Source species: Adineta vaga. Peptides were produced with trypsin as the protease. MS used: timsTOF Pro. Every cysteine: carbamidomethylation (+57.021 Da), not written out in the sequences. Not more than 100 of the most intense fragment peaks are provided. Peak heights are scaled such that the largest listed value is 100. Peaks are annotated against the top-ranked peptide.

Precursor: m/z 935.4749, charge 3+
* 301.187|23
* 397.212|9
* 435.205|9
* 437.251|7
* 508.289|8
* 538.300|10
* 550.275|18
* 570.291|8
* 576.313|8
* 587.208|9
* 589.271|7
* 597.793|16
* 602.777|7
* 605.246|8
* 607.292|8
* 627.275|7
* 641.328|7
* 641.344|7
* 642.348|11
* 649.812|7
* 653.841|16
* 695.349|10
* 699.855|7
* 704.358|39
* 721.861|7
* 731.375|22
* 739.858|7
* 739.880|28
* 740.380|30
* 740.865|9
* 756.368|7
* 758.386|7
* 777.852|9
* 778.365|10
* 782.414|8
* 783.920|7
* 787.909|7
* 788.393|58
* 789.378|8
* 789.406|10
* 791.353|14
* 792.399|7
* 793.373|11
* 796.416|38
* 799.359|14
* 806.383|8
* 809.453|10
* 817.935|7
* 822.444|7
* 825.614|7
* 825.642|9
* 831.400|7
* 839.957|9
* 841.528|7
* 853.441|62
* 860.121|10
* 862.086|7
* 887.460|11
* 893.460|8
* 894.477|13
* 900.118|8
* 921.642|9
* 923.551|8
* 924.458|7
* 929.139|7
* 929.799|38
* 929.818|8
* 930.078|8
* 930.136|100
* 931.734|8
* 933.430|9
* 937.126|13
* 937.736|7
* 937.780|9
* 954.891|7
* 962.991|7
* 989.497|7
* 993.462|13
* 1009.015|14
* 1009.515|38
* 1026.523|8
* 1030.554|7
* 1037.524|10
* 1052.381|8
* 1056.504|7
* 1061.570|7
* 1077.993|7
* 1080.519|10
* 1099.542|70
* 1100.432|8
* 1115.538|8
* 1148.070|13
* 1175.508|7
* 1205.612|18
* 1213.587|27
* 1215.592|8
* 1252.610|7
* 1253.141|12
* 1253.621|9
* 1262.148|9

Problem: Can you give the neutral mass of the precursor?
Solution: Computed: 2803.403 Da. Method: (m/z − 1.00728) × 3.

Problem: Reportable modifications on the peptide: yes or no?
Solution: No, there is none to report.

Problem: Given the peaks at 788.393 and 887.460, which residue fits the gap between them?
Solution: The residue mass of valine (V) is 99.068, which matches the gap of 99.067.

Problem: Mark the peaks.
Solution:
ion	m/z
y(3)	301.187
y(10)^2	550.275
internal PLIMD	570.291
y(5)	576.313
y(11)^2	607.292
b(5)	641.344
b(11)^2	653.841
b(12)-H2O^2	695.349
b(12)^2	704.358
b(13)^2	739.880
b(13)^2 13C	740.380
y(14)-H2O^2	740.865
b(6)	756.368
b(14)-NH3^2	787.909
y(7)	788.393
b(14)^2	796.416
b(15)^2	853.441
y(8)	887.460
b(16)-NH3^2	893.460
b(8)-H2O	924.458
p-NH3^3	929.799
p-NH3^3 13C	930.136
b(18)^2	1009.015
b(9)	1056.504
y(10)	1099.542
y(21)^2	1148.070
y(11)	1213.587
b(22)^2	1252.610

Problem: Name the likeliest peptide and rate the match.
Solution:
1. WPLIMDVSNHLTALNPDVPDFQPGK (near certain)

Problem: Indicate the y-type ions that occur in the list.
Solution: y3, y5, y7, y8, y10, y11 and y21.

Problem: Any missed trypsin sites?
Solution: Missed cleavages: none.

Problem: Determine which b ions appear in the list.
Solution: b5, b6, b9, b11, b12, b13, b14, b15, b18 and b22.